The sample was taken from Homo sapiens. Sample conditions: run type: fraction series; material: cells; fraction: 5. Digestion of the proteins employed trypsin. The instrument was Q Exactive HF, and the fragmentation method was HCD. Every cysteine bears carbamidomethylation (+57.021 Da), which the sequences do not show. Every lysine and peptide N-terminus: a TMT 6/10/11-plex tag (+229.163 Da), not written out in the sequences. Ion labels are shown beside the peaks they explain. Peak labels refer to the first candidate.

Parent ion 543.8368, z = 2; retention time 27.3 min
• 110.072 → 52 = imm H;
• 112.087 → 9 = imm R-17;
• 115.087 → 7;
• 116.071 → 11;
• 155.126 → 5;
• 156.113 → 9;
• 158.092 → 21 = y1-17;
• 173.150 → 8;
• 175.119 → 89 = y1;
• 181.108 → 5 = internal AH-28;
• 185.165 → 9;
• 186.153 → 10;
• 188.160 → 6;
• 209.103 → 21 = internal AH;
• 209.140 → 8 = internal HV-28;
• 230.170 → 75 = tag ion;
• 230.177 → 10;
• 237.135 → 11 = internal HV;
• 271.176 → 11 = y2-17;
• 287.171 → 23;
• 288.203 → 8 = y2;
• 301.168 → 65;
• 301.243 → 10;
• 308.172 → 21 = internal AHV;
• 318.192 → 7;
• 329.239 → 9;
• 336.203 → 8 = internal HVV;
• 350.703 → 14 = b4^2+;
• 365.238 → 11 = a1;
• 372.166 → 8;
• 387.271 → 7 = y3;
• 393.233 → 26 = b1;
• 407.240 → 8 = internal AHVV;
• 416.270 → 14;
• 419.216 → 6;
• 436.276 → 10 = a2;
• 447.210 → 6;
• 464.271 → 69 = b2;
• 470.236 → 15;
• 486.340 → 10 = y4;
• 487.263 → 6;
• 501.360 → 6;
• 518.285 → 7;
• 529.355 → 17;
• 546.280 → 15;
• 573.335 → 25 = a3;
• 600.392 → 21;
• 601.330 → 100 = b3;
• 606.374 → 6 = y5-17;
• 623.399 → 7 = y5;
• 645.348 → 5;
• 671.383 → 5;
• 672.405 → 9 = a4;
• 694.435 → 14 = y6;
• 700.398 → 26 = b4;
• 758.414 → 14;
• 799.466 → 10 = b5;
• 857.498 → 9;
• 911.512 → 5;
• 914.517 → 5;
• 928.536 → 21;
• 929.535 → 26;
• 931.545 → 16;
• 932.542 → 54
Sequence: YAHVVLR (prob. 99%)
Explained intensity: 59%; Source protein: Small ribosomal subunit protein uS13 (RPS18, P62269); Residues: 40-46; Measured neutral mass: 1085.659 Da